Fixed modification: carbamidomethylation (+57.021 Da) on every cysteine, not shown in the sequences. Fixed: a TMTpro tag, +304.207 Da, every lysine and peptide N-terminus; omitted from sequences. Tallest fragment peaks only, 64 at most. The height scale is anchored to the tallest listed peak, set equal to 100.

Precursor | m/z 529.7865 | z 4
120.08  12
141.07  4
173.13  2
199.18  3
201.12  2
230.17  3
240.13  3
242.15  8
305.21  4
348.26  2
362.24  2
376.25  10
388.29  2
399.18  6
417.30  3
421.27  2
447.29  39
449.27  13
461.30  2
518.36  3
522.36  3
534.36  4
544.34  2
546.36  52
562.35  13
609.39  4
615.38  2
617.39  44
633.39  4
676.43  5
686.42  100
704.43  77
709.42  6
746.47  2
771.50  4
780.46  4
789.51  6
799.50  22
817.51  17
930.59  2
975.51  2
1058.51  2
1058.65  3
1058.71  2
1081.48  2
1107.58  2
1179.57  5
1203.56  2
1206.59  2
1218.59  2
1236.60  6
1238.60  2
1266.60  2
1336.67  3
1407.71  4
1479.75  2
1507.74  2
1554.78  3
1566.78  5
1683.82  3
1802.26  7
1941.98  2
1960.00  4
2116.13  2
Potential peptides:
1. GSIFAVFDSIQSAK with a calcium ion in place of two protons (+37.947 Da); the site is not settled, probability 0.40
Ions assigned: 562.35 [b3], 449.27 [b2], 120.08 [imm. F], 709.42 [b4], 1179.57 [b8], 305.21 [tag ion], 1407.71 [y10], 780.46 [b5], 534.36 [a3], 609.39 [y3], 1554.78 [y11], 522.36 [y2], 1336.67 [y9], 362.24 [b1], 1238.60 [a9], 1507.74 [b11], 421.27 [a2], 2116.13 [p], 1479.75 [a11], 1266.60 [b9], 544.34 [b3-18]

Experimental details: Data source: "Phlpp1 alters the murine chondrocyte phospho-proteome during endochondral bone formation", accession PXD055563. Sample organism: Mus musculus. Recorded for this sample: material: chondrocytes; extract: total protein (unenriched); fraction: 11. Enzyme used for proteolysis: trypsin. Instrument for these spectra: Orbitrap Fusion Lumos.